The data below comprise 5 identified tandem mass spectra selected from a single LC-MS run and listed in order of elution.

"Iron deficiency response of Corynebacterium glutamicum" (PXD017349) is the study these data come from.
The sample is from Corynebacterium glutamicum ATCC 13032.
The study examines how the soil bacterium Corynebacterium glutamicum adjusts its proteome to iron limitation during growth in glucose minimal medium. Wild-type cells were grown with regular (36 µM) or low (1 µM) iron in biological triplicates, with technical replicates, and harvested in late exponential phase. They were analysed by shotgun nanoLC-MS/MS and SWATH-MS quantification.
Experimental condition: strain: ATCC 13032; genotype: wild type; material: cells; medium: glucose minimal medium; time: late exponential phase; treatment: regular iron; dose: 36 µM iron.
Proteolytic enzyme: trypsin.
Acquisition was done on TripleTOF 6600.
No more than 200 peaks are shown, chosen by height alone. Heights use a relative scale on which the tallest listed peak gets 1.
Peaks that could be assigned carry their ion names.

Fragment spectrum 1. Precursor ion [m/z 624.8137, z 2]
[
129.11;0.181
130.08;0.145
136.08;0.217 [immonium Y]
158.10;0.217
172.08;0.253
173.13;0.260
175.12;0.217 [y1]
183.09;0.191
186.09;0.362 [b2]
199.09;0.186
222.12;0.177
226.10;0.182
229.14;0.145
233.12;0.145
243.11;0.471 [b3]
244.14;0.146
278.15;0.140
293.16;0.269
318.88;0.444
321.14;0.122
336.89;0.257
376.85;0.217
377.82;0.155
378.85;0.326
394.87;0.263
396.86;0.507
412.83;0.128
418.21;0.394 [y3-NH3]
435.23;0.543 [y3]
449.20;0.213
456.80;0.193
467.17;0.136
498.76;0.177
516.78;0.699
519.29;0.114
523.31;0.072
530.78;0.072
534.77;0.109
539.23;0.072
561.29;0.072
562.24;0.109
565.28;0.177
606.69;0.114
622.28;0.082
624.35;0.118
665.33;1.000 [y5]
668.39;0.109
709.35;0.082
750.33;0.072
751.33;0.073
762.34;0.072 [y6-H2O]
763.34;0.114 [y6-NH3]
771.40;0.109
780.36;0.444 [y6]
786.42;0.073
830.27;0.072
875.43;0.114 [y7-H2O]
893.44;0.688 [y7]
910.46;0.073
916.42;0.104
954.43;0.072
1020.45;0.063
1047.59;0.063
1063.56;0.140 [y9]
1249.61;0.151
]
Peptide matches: {"ANGILDTEPYR": 0.99}
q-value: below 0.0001
Measured neutral mass: 1247.613 Da

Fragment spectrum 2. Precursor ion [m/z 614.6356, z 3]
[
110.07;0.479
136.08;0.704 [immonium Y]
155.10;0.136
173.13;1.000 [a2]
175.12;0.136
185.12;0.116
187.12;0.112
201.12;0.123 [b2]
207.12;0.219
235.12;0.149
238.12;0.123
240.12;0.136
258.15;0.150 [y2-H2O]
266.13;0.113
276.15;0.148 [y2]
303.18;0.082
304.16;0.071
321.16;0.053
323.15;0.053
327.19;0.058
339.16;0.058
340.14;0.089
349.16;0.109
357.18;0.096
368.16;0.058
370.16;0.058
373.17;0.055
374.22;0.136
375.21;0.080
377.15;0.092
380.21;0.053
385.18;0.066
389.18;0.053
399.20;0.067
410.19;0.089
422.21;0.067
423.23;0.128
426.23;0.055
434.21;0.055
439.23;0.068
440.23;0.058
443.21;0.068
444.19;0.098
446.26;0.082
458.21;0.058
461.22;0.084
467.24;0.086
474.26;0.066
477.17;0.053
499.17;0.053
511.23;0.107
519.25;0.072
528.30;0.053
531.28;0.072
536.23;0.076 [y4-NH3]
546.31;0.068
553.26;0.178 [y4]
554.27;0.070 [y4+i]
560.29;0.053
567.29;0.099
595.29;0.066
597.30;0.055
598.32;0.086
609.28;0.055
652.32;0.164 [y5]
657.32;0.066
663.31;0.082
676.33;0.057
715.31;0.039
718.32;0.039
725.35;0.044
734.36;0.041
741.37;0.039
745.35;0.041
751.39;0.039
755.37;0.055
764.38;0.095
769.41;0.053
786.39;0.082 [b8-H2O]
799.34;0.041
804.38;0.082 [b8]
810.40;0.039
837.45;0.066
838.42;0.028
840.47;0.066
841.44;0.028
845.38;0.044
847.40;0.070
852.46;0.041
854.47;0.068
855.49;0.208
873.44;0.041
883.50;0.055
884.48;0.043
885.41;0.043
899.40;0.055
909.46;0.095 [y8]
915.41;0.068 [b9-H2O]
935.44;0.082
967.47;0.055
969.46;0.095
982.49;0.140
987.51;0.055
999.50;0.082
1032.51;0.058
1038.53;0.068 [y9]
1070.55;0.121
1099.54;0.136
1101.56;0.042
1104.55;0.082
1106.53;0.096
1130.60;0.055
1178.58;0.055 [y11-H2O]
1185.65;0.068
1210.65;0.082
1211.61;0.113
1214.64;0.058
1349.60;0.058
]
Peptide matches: {"TVYANPGTEGSIVNYEK": 0.90}
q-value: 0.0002
Measured neutral mass: 1840.885 Da

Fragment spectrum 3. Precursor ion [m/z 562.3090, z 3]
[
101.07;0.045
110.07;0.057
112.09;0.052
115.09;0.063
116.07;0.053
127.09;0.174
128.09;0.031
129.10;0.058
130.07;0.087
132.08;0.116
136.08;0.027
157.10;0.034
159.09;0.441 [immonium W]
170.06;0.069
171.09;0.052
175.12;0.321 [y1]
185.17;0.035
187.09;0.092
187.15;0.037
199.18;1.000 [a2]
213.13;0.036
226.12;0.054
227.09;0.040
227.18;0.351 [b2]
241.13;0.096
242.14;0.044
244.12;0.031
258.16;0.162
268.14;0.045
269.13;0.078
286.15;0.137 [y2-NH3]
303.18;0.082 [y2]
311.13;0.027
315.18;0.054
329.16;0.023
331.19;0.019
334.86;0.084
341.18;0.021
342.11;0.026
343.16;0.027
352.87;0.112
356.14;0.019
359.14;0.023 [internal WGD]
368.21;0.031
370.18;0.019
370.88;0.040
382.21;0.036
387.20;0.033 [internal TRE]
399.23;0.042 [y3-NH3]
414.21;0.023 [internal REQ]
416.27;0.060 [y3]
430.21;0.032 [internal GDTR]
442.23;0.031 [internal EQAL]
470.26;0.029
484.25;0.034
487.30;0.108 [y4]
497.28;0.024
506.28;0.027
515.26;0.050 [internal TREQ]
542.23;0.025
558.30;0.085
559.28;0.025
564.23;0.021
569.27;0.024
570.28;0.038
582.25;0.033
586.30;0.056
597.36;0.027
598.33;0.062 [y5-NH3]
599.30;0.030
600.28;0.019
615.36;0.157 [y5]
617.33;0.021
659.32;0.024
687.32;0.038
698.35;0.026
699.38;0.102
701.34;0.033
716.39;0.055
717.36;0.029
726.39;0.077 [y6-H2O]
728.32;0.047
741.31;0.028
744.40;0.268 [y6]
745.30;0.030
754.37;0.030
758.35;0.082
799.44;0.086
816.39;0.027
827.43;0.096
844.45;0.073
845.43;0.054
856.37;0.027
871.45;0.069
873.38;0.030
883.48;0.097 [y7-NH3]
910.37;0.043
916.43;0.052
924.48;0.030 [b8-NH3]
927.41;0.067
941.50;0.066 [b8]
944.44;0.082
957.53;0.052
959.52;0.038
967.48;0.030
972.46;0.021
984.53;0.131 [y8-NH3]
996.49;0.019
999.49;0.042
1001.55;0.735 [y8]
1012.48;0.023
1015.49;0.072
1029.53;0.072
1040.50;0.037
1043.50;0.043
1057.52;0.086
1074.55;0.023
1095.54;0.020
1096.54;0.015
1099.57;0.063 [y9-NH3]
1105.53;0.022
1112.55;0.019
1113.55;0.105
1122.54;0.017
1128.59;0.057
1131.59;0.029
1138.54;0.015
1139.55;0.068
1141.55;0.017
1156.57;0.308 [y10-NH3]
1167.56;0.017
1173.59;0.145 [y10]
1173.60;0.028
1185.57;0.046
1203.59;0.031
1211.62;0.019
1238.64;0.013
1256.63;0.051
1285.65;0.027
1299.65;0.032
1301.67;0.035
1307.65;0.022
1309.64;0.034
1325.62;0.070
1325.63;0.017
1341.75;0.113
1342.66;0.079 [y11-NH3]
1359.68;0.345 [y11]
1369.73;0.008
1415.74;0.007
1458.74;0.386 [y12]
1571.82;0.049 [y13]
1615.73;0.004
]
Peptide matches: {"LIVWGDTREQALQR": 0.99}
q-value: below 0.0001
Measured neutral mass: 1683.905 Da

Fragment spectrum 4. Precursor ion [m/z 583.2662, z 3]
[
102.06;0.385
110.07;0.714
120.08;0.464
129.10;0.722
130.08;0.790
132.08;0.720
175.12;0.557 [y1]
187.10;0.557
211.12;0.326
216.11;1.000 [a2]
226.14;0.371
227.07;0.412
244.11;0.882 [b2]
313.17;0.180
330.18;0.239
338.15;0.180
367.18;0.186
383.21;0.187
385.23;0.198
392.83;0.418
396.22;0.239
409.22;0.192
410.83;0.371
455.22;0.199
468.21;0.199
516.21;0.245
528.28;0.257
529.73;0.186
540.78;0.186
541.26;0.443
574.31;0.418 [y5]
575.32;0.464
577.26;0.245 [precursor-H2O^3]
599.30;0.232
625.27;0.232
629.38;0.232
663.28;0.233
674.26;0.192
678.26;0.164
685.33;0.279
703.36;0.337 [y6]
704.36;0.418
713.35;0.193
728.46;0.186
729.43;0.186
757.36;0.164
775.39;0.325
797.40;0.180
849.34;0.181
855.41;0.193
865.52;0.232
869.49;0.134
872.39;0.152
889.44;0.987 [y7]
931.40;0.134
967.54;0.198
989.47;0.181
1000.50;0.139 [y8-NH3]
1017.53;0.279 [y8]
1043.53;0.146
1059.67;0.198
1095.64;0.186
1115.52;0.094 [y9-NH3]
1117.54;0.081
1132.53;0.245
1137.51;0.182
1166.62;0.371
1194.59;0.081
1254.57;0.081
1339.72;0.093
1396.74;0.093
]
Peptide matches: {"GWEDQDKWEGGWVR": 0.90}
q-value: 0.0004
Measured neutral mass: 1746.777 Da

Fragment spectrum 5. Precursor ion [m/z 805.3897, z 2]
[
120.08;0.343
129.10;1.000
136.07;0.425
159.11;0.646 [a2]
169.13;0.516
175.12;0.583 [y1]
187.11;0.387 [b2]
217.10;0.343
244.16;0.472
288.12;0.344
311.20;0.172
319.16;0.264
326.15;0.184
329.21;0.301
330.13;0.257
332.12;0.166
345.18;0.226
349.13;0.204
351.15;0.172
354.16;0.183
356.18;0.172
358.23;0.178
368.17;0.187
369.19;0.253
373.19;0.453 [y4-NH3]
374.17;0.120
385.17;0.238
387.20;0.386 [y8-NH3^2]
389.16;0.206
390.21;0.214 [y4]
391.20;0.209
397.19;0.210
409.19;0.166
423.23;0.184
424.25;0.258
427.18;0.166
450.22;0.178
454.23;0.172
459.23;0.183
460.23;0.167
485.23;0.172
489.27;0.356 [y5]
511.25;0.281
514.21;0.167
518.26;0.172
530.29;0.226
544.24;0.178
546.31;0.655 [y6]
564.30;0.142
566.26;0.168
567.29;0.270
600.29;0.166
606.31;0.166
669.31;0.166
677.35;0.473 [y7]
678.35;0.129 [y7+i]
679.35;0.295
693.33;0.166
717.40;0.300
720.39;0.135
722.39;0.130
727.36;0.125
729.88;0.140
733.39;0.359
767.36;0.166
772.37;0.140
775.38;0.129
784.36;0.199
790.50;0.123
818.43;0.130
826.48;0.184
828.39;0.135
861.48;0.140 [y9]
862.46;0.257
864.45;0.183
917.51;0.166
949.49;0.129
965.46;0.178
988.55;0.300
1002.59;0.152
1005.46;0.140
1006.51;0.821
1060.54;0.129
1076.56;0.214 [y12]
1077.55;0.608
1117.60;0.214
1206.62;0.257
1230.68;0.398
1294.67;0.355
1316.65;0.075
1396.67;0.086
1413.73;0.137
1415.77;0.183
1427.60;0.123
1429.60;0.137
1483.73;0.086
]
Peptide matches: {"SVMSEAGSALMGVGSAR": 0.90}
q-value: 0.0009
Measured neutral mass: 1608.765 Da